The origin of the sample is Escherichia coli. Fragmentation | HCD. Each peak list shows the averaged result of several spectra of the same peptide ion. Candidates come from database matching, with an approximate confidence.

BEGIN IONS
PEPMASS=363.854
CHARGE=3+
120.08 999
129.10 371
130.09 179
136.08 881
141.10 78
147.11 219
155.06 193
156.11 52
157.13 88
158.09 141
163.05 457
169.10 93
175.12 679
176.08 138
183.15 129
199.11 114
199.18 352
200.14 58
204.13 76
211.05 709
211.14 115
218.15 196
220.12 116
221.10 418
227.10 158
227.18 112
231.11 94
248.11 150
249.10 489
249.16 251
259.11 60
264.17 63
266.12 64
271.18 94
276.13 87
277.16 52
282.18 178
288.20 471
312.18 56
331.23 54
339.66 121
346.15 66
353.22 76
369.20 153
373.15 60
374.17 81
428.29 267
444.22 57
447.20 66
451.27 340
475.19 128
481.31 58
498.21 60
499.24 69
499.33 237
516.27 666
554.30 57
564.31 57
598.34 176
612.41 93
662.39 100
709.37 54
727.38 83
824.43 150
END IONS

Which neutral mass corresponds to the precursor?
Multiplying (m/z − 1.00728) by 3 gives a neutral mass of 1088.540 Da.

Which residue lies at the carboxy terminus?
Arginine (R)

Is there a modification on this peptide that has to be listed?
No reportable modification.

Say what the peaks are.
175.12 [y1]; 288.20 [y2]; 451.27 [y3]; 598.34 [y4]; 727.38 [y5]; 824.43 [y6]; 266.12 [b2]; 158.09 [y1-NH3]; 271.18 [y2-NH3]; 709.37 [y5-H2O]; 248.11 [b2-H2O]; 249.10 [b2-NH3]; 346.15 [b3-NH3]; 475.19 [b4-NH3]; 374.17 [internal PEF]; 120.08 [imm(F)]; 136.08 [imm(Y)]

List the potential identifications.
1. QHPEFYLR, probability 99%

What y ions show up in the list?
y1, y2, y3, y4, y5 and y6.

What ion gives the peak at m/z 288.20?
m/z 288.20 corresponds to y2, i.e. the last 2 residues (LR), charge 1+.

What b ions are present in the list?
b2.

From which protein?
Multidrug resistance-like ATP-binding protein MdlA (mdlA, P77265), residues 103 to 110.